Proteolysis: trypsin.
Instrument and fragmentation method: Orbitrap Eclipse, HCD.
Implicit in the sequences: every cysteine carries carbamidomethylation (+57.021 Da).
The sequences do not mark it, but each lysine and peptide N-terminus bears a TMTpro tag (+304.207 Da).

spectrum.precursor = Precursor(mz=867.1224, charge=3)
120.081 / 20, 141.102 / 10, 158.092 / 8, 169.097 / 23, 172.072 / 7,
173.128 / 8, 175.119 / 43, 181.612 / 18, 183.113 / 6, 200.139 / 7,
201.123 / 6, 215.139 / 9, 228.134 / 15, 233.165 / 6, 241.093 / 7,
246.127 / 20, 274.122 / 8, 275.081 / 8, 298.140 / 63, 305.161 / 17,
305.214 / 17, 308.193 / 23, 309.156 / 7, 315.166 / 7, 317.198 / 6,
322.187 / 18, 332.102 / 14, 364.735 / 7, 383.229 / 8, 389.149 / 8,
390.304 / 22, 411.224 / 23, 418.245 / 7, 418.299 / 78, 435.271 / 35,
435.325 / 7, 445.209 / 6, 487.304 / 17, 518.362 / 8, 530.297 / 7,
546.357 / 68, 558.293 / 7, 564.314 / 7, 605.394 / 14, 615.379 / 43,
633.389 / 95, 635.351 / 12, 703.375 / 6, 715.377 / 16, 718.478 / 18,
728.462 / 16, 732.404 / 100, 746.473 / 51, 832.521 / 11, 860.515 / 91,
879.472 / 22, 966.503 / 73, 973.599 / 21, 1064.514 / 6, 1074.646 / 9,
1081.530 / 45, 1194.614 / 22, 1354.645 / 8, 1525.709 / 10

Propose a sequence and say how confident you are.
LQSLNLTGNCLDSFPAELFR (99%)

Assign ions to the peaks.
{"imm. F": 120.08, "int. PA-CO": 141.10, "y1-NH3": 158.09, "int. PA": 169.10, "int. GN": 172.07, "int. SL-CO": 173.13, "y1": 175.12, "int. SL-H2O": 183.11, "int. LN-CO": 200.14, "int. SL": 201.12, "int. LT": 215.14, "int. LN": 228.13, "int. CL-CO": 246.13, "int. CL": 274.12, "int. NC": 275.08, "int. PAE": 298.14, "y2-NH3": 305.16, "tag ion": 305.21, "int. SLN": 315.17, "y2": 322.19, "int. GNC": 332.10, "int. CLD": 389.15, "a1": 390.30, "int. PAEL": 411.22, "y3-NH3": 418.25, "b1": 418.30, "y3": 435.27, "int. FPAE": 445.21, "a2": 518.36, "b2": 546.36, "int. PAELF": 558.29, "y4": 564.31, "a3": 605.39, "b3-H2O": 615.38, "b3": 633.39, "y5": 635.35, "y6-NH3": 715.38, "a4": 718.48, "b4-H2O": 728.46, "y6": 732.40, "b4": 746.47, "a5": 832.52, "b5": 860.52, "y7": 879.47, "y8": 966.50, "b6": 973.60, "b7": 1074.65, "y9": 1081.53, "y10": 1194.61, "y11": 1354.65, "y13": 1525.71}

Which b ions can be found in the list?
b1, b2, b3, b4, b5, b6 and b7.

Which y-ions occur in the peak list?
y1, y2, y3, y4, y5, y6, y7, y8, y9, y10, y11 and y13.

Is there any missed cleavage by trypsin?
Zero.